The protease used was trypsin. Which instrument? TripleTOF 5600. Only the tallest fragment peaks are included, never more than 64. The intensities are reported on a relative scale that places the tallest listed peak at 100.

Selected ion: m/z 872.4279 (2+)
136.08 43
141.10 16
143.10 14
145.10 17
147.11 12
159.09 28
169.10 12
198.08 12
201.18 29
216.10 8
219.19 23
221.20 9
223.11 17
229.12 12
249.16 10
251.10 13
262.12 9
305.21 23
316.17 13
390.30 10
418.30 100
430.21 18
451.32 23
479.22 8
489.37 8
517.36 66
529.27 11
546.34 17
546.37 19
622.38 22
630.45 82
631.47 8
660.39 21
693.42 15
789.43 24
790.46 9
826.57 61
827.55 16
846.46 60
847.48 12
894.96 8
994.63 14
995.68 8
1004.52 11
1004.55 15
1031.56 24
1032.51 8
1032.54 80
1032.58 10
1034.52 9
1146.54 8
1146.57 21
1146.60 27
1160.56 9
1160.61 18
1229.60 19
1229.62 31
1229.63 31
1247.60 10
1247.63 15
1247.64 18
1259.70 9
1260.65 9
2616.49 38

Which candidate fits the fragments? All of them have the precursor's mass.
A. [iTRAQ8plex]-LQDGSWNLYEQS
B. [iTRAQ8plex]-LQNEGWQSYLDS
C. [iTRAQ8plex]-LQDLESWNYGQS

B, [iTRAQ8plex]-LQNEGWQSYLDS. A count of matched b and y ions gives 2 for A, 8 for B and 2 for C.

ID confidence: very high, 99%
Peak labels: imm(Y) at 136.08; imm(W) at 159.09; a_1+ at 390.30; b_1+ at 418.30; y_4-H2O+ at 479.22; b_2+ at 546.37; b_3+ at 660.39; b_4+ at 789.43; b_5+ at 846.46; b_6+ at 1032.54; b_7+ at 1160.61; b_8-H2O+ at 1229.62; b_8+ at 1247.63